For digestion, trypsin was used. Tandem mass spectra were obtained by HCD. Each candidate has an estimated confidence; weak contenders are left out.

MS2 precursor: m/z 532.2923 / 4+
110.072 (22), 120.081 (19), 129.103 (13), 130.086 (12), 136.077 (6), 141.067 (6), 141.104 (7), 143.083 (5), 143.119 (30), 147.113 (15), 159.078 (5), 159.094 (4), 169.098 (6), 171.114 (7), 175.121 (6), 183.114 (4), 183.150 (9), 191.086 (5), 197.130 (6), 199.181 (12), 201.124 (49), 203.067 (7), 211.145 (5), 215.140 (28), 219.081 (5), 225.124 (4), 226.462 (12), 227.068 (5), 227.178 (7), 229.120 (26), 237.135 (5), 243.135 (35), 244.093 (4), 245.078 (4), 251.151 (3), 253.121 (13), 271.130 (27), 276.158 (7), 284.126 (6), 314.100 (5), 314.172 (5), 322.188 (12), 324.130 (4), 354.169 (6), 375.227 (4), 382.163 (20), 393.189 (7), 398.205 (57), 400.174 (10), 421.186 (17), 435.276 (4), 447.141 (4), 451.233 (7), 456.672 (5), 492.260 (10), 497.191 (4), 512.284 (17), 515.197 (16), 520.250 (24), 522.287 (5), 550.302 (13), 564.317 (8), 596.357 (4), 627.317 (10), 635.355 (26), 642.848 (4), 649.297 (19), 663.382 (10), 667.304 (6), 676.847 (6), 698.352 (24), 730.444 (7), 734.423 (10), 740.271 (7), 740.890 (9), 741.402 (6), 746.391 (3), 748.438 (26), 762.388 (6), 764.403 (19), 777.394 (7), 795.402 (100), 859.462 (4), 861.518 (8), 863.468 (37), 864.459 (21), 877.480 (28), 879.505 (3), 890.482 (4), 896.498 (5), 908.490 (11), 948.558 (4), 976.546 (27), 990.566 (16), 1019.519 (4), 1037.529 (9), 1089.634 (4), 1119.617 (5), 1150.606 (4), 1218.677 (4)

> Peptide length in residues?
Peptide length = 19 residues.

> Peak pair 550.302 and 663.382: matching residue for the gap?
It works out to 113.080, which fits leucine or isoleucine (L/I) (residue mass 113.084).

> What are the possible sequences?
VEIAHIAELIELPADHVEK
Posterior probability: 0.99

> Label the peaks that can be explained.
{"795.402": "y7", "398.205": "y7^2+", "201.124": "a2", "863.468": "b8", "976.546": "b9", "229.120": "b2", "698.352": "y6", "520.250": "internal-PADHV", "110.072": "imm H", "649.297": "internal-PADHVE", "421.186": "internal-PADH", "512.284": "y4", "147.113": "y1", "550.302": "b5", "129.103": "y1-H2O", "322.188": "internal-IAH", "130.086": "y1-NH3", "908.490": "y8", "627.317": "y5", "734.423": "b7", "663.382": "b6", "1037.529": "y9", "451.233": "internal-EIAH", "777.394": "y7-H2O", "276.158": "y2", "284.126": "internal-PAD", "314.172": "internal-EIA", "1089.634": "b10", "1019.519": "y9-H2O", "435.276": "internal-IAHI", "375.227": "y3", "1218.677": "b11", "948.558": "a9", "890.482": "y8-H2O", "1150.606": "y10", "324.130": "internal-ADH"}

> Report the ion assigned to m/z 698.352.
At m/z 698.352 the ion is y6, which denotes the last 6 residues (ADHVEK), charge 1+.

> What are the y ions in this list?
y1, y2, y3, y4, y5, y6, y7, y8, y9 and y10.

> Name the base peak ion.
The peak at m/z 795.402 comes from y7, that is, the last 7 residues (PADHVEK), charge 1+.

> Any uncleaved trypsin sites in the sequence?
Missed cleavages: none.